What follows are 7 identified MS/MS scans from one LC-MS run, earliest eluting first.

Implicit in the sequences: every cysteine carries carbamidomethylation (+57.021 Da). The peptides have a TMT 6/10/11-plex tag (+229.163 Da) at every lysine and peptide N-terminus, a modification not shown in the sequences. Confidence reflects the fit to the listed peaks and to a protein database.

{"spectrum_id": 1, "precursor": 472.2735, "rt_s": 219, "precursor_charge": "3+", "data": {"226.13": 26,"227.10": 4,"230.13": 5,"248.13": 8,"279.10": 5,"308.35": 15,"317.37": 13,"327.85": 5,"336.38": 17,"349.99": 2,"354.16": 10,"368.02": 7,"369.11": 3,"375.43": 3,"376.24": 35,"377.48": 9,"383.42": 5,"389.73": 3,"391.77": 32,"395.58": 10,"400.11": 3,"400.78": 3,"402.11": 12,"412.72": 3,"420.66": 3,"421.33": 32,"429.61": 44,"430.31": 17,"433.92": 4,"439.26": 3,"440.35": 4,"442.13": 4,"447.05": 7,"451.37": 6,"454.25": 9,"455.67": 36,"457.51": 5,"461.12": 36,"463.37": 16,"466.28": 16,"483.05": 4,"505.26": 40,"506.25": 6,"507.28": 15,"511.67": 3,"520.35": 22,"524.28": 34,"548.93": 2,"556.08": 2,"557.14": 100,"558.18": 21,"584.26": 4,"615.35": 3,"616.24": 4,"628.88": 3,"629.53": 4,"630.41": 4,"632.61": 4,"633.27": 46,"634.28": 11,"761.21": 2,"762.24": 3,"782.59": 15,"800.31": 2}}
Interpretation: AQQPQQEK
Reliability: 0.99
Ion assignments: y3^2 = 317.37, y1 = 376.24, b5^2 = 391.77, y5^2 = 429.61, b6^2 = 455.67, precursor-H2O^3 = 466.28, y2 = 505.26, y2 13C = 506.25, b7^2 = 520.35, b3 = 557.14, b3 13C = 558.18, y3-H2O = 615.35, y3 = 633.27, y3 13C = 634.28, b5 = 782.59

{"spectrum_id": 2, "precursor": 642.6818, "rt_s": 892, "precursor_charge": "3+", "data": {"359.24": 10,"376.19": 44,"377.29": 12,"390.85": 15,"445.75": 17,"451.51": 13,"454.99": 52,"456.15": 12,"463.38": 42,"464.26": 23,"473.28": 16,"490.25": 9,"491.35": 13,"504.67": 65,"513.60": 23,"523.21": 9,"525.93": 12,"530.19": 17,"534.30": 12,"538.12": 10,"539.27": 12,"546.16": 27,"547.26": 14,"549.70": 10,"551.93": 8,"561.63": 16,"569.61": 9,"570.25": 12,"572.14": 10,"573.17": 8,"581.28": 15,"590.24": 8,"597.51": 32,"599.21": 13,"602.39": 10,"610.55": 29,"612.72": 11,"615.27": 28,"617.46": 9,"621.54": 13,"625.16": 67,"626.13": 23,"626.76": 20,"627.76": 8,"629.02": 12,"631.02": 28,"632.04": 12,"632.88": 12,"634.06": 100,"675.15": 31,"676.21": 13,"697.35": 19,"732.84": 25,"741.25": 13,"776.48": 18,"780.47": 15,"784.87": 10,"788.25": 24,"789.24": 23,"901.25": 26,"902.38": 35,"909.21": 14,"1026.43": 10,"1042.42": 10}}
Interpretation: EPPGTNTVILEYAHR
Reliability: 0.90
Ion assignments: b7^2 = 463.38, y4 = 546.16, b9^2 = 569.61, y5 = 675.15, y5 13C = 676.21, y6 = 788.25

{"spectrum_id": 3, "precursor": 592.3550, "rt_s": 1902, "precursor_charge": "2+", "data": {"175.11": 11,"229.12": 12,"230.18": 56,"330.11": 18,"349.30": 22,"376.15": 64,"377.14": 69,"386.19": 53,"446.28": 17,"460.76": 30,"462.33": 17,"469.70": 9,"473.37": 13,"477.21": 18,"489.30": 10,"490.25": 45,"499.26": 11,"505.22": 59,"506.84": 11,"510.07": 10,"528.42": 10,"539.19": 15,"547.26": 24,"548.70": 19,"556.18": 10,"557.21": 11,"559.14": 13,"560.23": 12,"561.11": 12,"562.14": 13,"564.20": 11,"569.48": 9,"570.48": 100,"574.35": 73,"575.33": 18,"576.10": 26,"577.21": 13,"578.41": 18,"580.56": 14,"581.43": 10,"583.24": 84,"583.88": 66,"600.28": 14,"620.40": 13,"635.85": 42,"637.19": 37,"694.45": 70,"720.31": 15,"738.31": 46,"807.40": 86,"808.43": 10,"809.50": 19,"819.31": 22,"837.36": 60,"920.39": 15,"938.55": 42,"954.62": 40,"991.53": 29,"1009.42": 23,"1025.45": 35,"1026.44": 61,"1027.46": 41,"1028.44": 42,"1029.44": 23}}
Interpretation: FIFTVTAR
Reliability: 0.99
Ion assignments: y1 = 175.11, y2-NH3 = 229.12, y3-NH3 = 330.11, a1 = 349.30, b1 = 377.14, y4 = 446.28, a2 = 462.33, b2 = 490.25, y5 = 547.26, precursor-H2O^2 = 583.24, b3 = 637.19, y6 = 694.45, b4-H2O = 720.31, b4 = 738.31, y7 = 807.40, y7 13C = 808.43, b5-H2O = 819.31, b5 = 837.36, b6-H2O = 920.39, b6 = 938.55, b7-H2O = 991.53, b7 = 1009.42

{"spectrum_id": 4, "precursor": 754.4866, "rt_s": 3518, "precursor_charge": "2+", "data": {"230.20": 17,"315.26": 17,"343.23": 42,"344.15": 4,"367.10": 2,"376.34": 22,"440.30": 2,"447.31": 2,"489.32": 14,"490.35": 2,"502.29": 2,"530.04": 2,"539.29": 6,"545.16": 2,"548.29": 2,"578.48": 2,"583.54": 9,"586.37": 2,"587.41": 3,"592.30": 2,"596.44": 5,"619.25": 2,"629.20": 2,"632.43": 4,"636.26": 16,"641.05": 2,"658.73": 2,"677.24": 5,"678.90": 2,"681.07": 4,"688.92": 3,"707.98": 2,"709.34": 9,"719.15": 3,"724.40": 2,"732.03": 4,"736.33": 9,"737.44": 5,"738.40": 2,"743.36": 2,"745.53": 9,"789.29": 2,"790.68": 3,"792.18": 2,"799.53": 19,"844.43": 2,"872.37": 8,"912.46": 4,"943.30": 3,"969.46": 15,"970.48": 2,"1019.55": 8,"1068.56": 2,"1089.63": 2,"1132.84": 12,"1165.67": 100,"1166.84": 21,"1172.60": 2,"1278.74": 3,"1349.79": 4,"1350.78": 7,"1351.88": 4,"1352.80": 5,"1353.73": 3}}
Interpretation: LPVGLYFIK
Reliability: 0.99
Ion assignments: a1 = 315.26, b1 = 343.23, y1 = 376.34, b2 = 440.30, y2 = 489.32, y2 13C = 490.35, b3 = 539.29, b4-H2O = 578.48, y8^2 = 583.54, b4 = 596.44, y3 = 636.26, b5 = 709.34, precursor-H2O^2 = 745.53, y4 = 799.53, b6 = 872.37, y5 = 912.46, y6 = 969.46, y6 13C = 970.48, b7 = 1019.55, y7 = 1068.56, b8 = 1132.84, y8 = 1165.67, y8 13C = 1166.84

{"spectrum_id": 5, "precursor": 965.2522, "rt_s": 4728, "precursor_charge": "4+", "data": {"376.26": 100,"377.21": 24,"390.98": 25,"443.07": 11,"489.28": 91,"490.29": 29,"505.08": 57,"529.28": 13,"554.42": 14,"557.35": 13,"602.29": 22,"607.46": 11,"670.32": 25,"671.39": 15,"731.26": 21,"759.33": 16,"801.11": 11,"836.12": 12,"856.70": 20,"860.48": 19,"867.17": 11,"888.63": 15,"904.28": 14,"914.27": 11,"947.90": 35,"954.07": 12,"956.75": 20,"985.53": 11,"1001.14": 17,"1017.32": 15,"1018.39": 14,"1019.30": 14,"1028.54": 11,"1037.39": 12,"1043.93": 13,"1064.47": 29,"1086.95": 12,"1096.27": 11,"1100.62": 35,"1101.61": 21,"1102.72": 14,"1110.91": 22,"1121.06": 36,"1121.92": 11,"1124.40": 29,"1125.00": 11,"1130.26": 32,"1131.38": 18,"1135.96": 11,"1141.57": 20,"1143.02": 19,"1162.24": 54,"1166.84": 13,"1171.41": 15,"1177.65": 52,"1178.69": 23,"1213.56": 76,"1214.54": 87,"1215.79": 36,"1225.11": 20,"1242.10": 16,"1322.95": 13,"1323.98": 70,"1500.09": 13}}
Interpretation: LTIIGEEDLPSEEVDQELIEDSQWEEILK
Reliability: 0.90
Ion assignments: y1 = 376.26, y1 13C = 377.21, y2 = 489.28, y2 13C = 490.29, a3 = 529.28, b3 = 557.35, y3 = 602.29, b4 = 670.32, y4 = 731.26, y5 = 860.48, b7 = 985.53, b8 = 1100.62, b8 13C = 1101.61, b18^2 = 1121.06, b9 = 1213.56, y20^2 = 1322.95, b24^2 = 1500.09

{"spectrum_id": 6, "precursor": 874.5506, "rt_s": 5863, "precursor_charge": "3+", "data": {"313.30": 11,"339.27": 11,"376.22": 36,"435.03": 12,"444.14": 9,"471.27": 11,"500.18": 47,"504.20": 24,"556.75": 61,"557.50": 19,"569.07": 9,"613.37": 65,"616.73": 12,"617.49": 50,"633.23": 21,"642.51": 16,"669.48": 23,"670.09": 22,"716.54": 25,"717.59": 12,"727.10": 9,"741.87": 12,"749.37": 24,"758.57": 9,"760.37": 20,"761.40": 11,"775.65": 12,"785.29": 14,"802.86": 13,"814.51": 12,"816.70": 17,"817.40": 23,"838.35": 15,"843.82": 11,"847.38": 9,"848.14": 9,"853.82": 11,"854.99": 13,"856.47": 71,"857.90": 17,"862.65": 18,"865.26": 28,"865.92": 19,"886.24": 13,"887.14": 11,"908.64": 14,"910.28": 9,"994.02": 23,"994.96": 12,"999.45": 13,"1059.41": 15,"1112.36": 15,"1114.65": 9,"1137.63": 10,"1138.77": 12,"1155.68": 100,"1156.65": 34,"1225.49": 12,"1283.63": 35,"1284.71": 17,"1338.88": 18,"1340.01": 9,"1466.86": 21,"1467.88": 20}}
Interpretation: QISQSILLLLQPLQTVIQK
Reliability: 0.99
Ion assignments: y1 = 376.22, b2 = 471.27, b7^2 = 500.18, y2 = 504.20, b8^2 = 556.75, b9^2 = 613.37, y3 = 617.49, y9^2 = 642.51, b10^2 = 670.09, y4 = 716.54, y4 13C = 717.59, y5 = 817.40, b16-H2O^2 = 994.02, b7 = 999.45, b18-H2O^2 = 1114.65, y8-H2O = 1137.63, y8 = 1155.68, y8 13C = 1156.65, y9 = 1283.63, y9 13C = 1284.71, b10 = 1338.88, b10 13C = 1340.01, b11 = 1466.86, b11 13C = 1467.88

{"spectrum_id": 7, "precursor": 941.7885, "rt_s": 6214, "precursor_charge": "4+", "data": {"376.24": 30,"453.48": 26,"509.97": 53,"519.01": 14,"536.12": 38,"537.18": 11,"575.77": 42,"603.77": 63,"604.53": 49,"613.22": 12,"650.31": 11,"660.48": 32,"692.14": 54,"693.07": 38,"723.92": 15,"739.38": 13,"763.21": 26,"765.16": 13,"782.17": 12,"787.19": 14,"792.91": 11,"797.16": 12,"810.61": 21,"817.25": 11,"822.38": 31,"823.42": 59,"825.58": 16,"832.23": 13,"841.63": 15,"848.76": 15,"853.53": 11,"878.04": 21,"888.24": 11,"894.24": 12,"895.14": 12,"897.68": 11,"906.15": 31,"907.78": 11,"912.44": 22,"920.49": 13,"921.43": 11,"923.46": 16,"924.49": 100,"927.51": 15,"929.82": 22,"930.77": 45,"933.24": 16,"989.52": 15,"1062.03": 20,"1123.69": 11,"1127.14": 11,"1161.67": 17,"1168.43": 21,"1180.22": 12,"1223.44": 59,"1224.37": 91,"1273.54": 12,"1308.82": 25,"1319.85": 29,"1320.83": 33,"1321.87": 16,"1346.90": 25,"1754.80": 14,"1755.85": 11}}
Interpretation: GLLPLVTILGLPNLPIDFPTSAACQAVAGVCK
Reliability: 0.90
Ion assignments: y1 = 376.24, y2 = 536.12, y2 13C = 537.18, b10^2 = 603.77, b11^2 = 660.48, y4 = 692.14, y5 = 763.21, b6 = 822.38, b7 = 923.46, b16^2 = 927.51, y7 = 933.24, y21^2 = 1223.44, b11 = 1319.85

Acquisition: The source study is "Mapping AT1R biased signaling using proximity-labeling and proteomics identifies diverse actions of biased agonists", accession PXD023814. The sample under study is from Homo sapiens. Experimental condition: material: cells (streptavidin-enriched proximity-labeled proteins); genotype: doxycycline-inducible AT1R-APEX overexpression; extract: biotin-streptavidin enrichment; method: TMT multiplexed labeling, Orbitrap. Cleavage enzyme: trypsin. Fragmentation type: CID. The fragment scans are low resolution (about ±0.5 m/z).